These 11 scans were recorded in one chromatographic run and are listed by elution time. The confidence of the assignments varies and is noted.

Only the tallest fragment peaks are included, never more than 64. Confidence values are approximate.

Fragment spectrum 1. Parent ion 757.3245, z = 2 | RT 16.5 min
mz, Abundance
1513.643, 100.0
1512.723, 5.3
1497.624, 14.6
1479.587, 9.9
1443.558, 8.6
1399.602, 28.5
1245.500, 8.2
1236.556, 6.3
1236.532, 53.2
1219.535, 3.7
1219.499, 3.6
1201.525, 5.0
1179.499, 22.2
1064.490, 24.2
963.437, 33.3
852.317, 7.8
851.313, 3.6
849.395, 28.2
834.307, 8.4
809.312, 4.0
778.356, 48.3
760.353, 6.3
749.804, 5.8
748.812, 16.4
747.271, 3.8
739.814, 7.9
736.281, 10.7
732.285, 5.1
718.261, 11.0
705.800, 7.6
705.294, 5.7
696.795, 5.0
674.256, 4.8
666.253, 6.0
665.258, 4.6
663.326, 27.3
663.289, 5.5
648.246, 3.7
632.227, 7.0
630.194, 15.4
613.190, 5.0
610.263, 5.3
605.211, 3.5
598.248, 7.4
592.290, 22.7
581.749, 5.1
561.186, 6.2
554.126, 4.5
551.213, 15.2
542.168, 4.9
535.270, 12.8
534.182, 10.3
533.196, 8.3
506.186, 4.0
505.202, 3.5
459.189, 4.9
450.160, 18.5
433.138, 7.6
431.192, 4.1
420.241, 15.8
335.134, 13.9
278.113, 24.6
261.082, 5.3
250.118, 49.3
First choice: NYGDTNADAGDSVSK (prob. 0.99)
Precursor error: +1.1 ppm
Matched peaks:
a2 250.118
b2-17 261.082
b2 278.113
b3 335.134
y4 420.241
b4-17 433.138
b4 450.160
b5-18 533.196
b5-17 534.182
y5 535.270
b5 551.213
y12-17^2+ 581.749
y6 592.290
y13-17^2+ 610.263
y7 663.326
b6 665.258
b7 736.281
p-17^2+ 748.812
y8-18 760.353
y8 778.356
y9 849.395
b8 851.313
y10 963.437
y11 1064.490
y12 1179.499
y13-17 1219.499
y13 1236.532
y14 1399.602
p 1513.643

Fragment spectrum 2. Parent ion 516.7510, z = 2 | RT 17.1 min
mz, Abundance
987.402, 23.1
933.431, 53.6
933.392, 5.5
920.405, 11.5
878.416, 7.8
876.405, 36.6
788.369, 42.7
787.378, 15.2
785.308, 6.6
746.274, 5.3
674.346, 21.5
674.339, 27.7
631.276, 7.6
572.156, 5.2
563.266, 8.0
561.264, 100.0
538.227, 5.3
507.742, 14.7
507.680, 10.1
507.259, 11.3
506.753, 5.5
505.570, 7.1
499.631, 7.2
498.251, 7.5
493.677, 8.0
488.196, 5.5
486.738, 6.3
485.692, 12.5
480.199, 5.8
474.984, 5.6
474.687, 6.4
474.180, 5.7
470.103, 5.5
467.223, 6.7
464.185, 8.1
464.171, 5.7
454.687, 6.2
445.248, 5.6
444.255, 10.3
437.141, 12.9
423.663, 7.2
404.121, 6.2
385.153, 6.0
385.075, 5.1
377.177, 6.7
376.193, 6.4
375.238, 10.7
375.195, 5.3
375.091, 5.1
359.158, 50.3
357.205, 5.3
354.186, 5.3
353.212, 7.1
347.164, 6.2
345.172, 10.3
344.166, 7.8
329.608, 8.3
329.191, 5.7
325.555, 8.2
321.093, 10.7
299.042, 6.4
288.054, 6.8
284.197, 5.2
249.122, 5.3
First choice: VGSDIGEAER (prob. 0.99)
Precursor error: -0.9 ppm
Matched peaks:
b4 359.158
y3 375.195
y9^2+ 467.223
p-18^2+ 507.742
y5 561.264
y6 674.346
y8 876.405
y9 933.431

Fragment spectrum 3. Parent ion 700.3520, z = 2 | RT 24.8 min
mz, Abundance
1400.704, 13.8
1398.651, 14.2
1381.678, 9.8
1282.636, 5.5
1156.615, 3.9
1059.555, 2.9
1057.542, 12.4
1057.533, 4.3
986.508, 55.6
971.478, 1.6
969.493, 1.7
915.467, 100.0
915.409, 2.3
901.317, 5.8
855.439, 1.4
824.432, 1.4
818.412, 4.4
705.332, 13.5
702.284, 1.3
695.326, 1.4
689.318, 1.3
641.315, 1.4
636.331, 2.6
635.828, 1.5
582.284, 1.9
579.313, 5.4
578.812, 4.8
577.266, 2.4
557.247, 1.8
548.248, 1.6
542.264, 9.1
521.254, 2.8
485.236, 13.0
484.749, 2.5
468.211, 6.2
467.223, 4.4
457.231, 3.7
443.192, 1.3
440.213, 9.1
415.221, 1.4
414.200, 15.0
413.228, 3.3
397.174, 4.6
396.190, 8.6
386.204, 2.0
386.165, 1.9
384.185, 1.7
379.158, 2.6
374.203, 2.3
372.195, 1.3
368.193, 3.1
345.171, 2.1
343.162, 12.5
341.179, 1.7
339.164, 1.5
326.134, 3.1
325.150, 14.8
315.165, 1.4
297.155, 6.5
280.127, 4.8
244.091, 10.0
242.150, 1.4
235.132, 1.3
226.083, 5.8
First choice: ENVAAPLYEHTR (prob. 0.99)
Precursor error: +0.2 ppm
Matched peaks:
b2-18 226.083
int. VAA 242.150
b2 244.091
a3 315.165
b3-18 325.150
b3-17 326.134
b3 343.162
a4 386.204
b4-18 396.190
b4-17 397.174
y3 413.228
b4 414.200
b5-18 467.223
b5-17 468.211
y8-18^2+ 484.749
b5 485.236
y4 542.264
y10^2+ 578.812
y10^2+ iso1 579.313
b6 582.284
y11^2+ 635.828
y5 705.332
y6 818.412
y7 915.467
y8-17 969.493
y8 986.508
y9 1057.542
y10 1156.615

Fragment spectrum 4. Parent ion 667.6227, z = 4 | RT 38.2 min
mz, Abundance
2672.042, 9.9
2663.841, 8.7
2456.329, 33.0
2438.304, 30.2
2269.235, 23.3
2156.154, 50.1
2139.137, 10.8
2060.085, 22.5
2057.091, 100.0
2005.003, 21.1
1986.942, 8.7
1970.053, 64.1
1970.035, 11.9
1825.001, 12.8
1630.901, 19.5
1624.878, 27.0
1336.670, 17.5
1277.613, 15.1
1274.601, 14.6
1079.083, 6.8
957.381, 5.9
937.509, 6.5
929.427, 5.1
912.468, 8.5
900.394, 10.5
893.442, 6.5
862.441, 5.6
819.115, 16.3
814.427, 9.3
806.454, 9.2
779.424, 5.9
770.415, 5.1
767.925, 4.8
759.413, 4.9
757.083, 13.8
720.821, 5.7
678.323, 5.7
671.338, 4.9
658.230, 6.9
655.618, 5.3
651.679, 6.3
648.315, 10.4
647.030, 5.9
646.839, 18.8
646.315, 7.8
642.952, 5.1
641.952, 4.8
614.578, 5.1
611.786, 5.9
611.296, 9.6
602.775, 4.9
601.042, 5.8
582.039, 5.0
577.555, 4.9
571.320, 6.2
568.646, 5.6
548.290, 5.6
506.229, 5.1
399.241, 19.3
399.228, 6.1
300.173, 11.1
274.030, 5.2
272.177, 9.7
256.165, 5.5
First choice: VIWLVSPQNPLKPTHETRPVAER (prob. 0.90)
Precursor error: -1.5 ppm
Matched peaks:
int. IW-28 272.177
int. IW 300.173
b3 399.241
y5 571.320
y11^2+ 646.839
y20^3+ 757.083
y21^3+ 819.115
y14 1630.901
y17 1970.053
y18 2057.091
y19-17 2139.137
y19 2156.154
y20 2269.235
y21-17 2438.304

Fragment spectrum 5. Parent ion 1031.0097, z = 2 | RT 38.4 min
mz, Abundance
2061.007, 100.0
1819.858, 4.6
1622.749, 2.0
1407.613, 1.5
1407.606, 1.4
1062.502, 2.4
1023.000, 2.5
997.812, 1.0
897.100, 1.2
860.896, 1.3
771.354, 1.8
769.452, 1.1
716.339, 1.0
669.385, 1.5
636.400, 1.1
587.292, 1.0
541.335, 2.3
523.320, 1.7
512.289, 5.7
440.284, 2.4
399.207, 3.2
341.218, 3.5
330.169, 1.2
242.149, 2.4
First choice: LQVVTLDDDC(+57.02)SFGVLHSR (prob. 0.99)
Precursor error: +2.5 ppm
Matched peaks:
b2 242.149
b3 341.218
y3 399.207
b4 440.284
y4 512.289
b5-18 523.320
b5 541.335
b6-18 636.400
b7 769.452
y15^2+ 860.896
y9 1062.502
y12 1407.606
y16 1819.858
p 2061.007

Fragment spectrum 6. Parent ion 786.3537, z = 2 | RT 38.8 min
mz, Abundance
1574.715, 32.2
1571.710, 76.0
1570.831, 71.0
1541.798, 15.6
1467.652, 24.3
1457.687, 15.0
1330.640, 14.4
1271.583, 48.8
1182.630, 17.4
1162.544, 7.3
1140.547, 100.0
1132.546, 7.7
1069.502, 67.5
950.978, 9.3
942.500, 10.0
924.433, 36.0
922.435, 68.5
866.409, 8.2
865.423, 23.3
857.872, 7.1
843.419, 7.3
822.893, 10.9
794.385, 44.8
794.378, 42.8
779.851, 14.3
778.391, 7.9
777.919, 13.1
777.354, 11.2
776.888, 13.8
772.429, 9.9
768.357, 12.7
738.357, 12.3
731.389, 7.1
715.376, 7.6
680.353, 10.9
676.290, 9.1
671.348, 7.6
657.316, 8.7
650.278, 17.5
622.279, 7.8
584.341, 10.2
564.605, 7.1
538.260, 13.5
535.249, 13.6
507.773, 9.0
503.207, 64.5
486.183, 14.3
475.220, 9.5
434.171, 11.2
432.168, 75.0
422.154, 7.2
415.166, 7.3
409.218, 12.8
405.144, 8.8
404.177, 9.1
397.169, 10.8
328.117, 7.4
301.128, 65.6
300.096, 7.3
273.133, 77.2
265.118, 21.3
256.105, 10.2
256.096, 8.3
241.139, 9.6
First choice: NWMAFGAGAQESFR (prob. 0.99)
Precursor error: -3.7 ppm
Matched peaks:
a2 273.133
b2 301.128
a3 404.177
y3 409.218
b3 432.168
b4-17 486.183
b4 503.207
y10^2+ 535.249
y4 538.260
a5 622.279
b5 650.278
p-18^2+ 777.354
y7 794.378
y8 865.423
y9 922.435
y10 1069.502
y11 1140.547
y12 1271.583
p 1571.710

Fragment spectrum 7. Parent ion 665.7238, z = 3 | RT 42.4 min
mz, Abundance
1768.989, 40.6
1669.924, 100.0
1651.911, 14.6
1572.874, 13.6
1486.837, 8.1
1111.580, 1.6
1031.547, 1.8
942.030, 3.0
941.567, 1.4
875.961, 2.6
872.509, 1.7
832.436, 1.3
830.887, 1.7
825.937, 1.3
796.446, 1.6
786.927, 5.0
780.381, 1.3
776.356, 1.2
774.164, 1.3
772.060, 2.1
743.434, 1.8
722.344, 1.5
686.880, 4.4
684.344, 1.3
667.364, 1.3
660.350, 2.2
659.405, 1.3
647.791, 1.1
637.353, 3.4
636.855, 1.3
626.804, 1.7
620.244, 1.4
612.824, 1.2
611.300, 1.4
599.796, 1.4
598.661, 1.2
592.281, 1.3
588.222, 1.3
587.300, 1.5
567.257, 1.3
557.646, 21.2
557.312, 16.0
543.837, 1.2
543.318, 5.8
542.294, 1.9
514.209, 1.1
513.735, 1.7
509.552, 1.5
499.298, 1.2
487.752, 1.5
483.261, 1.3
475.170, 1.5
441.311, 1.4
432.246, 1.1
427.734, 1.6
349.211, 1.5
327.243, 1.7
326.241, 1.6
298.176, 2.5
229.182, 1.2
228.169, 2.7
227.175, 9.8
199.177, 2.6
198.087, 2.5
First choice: LLVPSLTADRLEQLSLAR (prob. 0.90)
Precursor error: -1.4 ppm
Matched peaks:
a2 199.177
b2 227.175
int. PSL 298.176
b3 326.241
y9^2+ 543.318
y15^3+ 557.312
y15^3+ iso1 557.646
y12^2+ 686.880
y13^2+ 743.434
y14^2+ 786.927
y14 1572.874
y15-18 1651.911
y15 1669.924
y16 1768.989

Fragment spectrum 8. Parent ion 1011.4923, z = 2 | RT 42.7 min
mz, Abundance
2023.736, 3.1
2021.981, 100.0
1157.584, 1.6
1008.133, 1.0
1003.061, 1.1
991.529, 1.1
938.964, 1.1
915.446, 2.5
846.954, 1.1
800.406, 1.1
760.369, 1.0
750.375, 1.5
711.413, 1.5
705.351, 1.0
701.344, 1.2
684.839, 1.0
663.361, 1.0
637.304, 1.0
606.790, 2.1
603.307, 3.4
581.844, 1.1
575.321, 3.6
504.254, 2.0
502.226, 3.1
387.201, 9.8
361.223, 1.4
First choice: FAGIDVFDIEVDAKDPDR (prob. 0.90)
Precursor error: -2.0 ppm
Matched peaks:
y3 387.201
y4 502.226
b5 504.254
a6 575.321
b6 603.307
y6 701.344
b7 750.375
y8 915.446
y10 1157.584
p 2021.981

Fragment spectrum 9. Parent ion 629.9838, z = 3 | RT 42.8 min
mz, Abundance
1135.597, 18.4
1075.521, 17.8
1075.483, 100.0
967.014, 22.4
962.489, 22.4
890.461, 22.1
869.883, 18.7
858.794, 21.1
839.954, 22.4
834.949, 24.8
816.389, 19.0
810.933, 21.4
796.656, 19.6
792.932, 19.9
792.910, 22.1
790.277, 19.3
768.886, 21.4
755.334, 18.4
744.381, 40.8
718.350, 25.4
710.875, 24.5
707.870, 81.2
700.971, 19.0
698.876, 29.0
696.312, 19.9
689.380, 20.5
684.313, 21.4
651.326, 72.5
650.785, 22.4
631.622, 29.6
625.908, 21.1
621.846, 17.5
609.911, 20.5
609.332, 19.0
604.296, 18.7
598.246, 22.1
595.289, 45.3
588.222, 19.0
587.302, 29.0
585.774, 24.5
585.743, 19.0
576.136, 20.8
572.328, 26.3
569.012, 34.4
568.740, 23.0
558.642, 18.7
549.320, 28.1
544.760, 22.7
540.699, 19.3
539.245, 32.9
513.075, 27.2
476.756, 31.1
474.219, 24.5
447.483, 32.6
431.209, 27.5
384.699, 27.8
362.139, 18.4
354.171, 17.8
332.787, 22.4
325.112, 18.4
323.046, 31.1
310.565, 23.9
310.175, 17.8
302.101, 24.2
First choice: DTSGLILITDDGDFLHR (prob. 0.90)
Precursor error: -4.1 ppm
Matched peaks:
b5 474.219
y4 572.328
y10-18^2+ 585.774
b6 587.302
y11^2+ 651.326
y12^2+ 707.870
y6 744.381
y14^2+ 792.932
y9 1075.483

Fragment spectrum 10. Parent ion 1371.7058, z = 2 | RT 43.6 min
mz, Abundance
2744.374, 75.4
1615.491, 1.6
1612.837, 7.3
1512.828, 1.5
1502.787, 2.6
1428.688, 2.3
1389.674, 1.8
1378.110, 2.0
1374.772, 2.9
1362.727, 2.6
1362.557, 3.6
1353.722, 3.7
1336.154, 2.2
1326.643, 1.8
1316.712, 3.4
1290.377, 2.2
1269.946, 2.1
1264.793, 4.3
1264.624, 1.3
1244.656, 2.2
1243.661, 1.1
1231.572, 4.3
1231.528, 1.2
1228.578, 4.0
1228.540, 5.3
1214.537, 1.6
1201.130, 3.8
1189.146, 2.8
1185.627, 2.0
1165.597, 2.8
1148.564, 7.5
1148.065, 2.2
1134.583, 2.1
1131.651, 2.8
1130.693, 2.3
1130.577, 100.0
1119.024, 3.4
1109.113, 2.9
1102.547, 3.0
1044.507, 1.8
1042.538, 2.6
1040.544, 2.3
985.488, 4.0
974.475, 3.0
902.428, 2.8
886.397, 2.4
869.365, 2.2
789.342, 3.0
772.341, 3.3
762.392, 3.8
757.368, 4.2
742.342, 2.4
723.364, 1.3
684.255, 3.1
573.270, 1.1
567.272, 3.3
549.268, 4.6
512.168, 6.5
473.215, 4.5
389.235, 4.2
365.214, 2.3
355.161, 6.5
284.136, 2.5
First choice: FNAANAEAIAAGEVVALPPSSPEFIEK (prob. 0.90)
Precursor error: +2.1 ppm
Matched peaks:
y3 389.235
y6 762.392
b8-17 772.341
b8 789.342
b9 902.428
b11 1044.507
y10 1130.577
y11 1243.661
b15 1428.688
y14 1512.828
b17 1612.837

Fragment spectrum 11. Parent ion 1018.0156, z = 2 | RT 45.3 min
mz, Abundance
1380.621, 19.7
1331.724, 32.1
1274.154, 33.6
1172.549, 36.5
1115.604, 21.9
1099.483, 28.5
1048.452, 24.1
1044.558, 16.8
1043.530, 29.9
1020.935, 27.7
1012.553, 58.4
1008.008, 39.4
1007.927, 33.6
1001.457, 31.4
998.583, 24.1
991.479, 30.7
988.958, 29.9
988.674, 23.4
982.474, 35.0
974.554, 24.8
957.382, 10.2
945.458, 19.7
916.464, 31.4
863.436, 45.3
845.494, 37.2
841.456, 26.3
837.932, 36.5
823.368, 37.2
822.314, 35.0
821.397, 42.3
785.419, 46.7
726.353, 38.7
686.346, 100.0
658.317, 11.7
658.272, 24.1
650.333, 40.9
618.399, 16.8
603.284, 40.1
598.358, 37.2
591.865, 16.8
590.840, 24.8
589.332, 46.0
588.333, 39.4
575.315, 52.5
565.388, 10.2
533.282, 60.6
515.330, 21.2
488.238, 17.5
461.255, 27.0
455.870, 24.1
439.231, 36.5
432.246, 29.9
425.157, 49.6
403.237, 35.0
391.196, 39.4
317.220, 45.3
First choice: TAELFAAASEAGAVSAGVDVAK (prob. 0.60)
Matched peaks:
y3 317.220
y4 432.246
y6 588.333
b7-18 686.346
b10 991.479
y12 1044.558
b13-18 1172.549

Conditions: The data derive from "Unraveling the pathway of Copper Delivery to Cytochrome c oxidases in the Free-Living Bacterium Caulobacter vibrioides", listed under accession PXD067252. Organism(s): Caulobacter vibrioides NA1000. Sample conditions: strain: NA1000; material: whole cells. The proteins underwent trypsin digestion. Instrument: timsTOF Pro.